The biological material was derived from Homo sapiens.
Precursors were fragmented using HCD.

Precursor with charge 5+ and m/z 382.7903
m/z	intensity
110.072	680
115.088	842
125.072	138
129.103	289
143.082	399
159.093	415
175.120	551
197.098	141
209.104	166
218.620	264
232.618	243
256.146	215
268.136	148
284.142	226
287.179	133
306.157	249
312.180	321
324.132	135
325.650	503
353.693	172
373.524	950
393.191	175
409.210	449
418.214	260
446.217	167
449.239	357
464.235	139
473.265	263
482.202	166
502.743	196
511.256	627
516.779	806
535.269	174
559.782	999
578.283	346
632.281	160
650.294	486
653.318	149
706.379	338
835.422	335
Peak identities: [(559.782, "y8(2+)"), (373.524, "y8(3+)"), (115.088, "a2"), (110.072, "imm H"), (511.256, "y7(2+)"), (175.120, "y1"), (409.210, "y6-H2O(2+)"), (159.093, "imm W"), (143.082, "b2"), (449.239, "y3"), (578.283, "y4"), (706.379, "y5"), (835.422, "y6"), (312.180, "y2"), (418.214, "y6(2+)"), (306.157, "int. PAH"), (284.142, "int. PW"), (256.146, "int. PW-CO"), (502.743, "y7-NH3(2+)"), (393.191, "int. PAHS"), (535.269, "b6"), (353.693, "y5(2+)"), (209.104, "int. AH"), (268.136, "b6(2+)"), (125.072, "b2-H2O")]
Suggested sequence: AAPAHSAADPWEKEHHR
Assignment confidence: almost certain
PTMs: none
Mass error: +9.0 ppm
Explained intensity: 71%
Taxon: Homo sapiens
Precursor neutral mass: 1908.915 Da